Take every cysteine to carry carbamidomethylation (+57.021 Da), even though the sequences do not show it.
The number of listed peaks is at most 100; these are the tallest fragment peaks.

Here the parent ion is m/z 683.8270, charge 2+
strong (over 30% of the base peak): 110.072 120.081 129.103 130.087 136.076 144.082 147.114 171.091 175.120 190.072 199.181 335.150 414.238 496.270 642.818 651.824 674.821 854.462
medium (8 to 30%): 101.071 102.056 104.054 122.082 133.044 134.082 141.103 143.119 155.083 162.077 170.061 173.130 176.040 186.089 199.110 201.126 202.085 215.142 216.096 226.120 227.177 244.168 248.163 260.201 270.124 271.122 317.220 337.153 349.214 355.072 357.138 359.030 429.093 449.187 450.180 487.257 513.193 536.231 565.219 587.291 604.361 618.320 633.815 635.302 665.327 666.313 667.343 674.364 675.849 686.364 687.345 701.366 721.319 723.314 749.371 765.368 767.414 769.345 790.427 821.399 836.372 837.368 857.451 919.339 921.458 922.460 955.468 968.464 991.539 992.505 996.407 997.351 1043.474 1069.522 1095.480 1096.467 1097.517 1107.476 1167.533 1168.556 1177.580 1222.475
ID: [+27.9949]-M[+15.9949]AEHSYSSLGLK (85%)
Mods: formylation on the N-terminus and oxidation on M1 | Molecular formula: C58H91N15O21S | Precursor mass error: +11.7 ppm | Intensity explained: 33% | Cleavages seen: 7 of 11 | Neutral mass: 1365.639 Da
Fragment matches: parent-CH4SO++ = 651.824, y1-H2O = 129.103, y1 = 147.114, parent-H2O++ = 674.821, imm. H = 110.072, y8 = 854.462, y1-NH3 = 130.087, imm. Y = 136.076, y9++ = 496.270, y9 = 991.539, y2 = 260.201, imm. E = 102.056, y3 = 317.220, imm. M = 104.054, b1 = 176.040, y9-H2O++ = 487.257, y6 = 604.361, b8-H2O = 919.339, y11-H2O++ = 587.291

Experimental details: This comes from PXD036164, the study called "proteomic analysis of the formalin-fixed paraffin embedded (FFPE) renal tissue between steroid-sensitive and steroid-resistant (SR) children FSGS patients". The sample material stems from Homo sapiens. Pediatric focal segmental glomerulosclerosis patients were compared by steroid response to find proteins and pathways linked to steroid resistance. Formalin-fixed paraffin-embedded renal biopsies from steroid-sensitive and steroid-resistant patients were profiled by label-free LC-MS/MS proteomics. Conditions of this sample: material: kidney biopsy, formalin-fixed paraffin-embedded; clinical group: focal segmental glomerulosclerosis (children). Enzymatic digestion was performed using trypsin. Note that the data were acquired on Q Exactive HF with HCD fragmentation.